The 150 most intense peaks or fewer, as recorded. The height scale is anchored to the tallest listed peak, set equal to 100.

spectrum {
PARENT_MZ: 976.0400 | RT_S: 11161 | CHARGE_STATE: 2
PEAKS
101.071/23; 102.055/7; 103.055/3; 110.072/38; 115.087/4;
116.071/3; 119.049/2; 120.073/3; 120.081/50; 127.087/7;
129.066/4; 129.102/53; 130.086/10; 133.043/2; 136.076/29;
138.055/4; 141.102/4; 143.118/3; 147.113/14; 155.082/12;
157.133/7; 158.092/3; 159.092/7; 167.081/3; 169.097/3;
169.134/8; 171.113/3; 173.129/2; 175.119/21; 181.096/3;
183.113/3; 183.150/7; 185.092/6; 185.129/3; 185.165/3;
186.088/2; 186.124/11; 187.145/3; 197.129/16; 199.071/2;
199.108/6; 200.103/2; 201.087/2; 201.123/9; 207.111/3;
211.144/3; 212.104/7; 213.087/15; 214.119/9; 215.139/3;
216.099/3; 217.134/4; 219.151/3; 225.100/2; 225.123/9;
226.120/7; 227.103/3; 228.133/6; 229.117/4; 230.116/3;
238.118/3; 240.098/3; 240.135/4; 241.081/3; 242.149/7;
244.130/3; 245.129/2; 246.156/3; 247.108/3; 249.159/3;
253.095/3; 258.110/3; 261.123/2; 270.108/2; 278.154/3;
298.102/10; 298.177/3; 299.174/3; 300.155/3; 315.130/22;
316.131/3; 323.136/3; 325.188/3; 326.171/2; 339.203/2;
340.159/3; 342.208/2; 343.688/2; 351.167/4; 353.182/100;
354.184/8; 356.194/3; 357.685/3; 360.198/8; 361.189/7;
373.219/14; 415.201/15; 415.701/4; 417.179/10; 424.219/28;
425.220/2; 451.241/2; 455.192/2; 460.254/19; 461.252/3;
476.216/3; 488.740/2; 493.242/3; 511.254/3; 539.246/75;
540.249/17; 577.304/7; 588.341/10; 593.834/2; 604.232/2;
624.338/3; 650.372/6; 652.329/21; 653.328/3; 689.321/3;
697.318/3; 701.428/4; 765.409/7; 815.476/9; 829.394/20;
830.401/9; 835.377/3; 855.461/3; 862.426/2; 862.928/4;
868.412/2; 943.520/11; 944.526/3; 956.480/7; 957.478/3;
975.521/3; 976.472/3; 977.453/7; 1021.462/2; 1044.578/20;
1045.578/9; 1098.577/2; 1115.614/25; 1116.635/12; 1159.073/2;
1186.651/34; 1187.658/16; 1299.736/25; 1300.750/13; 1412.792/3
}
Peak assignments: y1 175.119; y3 373.219; y4 460.254; y5 588.341; y6 701.428; y7 815.476; y9 1044.578; y10 1115.614; y11 1186.651; y11²⁺ 593.834; y12 1299.736; y12²⁺ 650.372; b2 225.123; b3 353.182; b4 424.219; b5 539.246; b6 652.329; b7 765.409; y1-NH3 158.092; y3-NH3 356.194; y16-NH3²⁺ 855.461; b2-H2O 207.111; a2 197.129; a3 325.188; a5 511.254; a6 624.338; int LA-CO 157.133; int SP-H2O 167.081; int PT-CO 171.113; int PT-H2O 181.096; int SP 185.092; int LA 185.129; int PT 199.108; int QA 200.103; int DI-CO 201.123; int AAT-H2O 226.120; int NL 228.133; int DI 229.117; int LQ 242.149; int AAT 244.130; int ADI 300.155; int QAD 315.130; imm. Q 101.071; int QAD iso1 316.131; b3 iso1 354.184; b4 iso1 425.220; b5 iso1 540.249; b6 iso1 653.328; y9 iso1 1045.578; y11 iso1 1187.658; y12 iso1 1300.750
Putative IDs:
- [Gln->pyro-Glu]-QLQADILAATQNLKSPTR (confidence 0.90)
Modified residues: cyclisation to pyroglutamate on the N-terminus
Calculated monoisotopic mass: 1950.0534 Da
Intensity explained: 52%
Bonds covered: 14 of 17
From protein: Transmembrane protein 119 (TMEM119, Q4V9L6)
Position in protein: 171-188
Protein's organism: Homo sapiens
Observed mass: 1950.065 Da

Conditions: The sample was taken from Homo sapiens. Recorded for this sample: material: primary fibroblasts; treatment: interleukin 1-beta; extract: cytoplasmic fraction; method: Q Exactive, data-dependent, label-free. Protease for the digest: trypsin. Spectra were acquired by HCD fragmentation.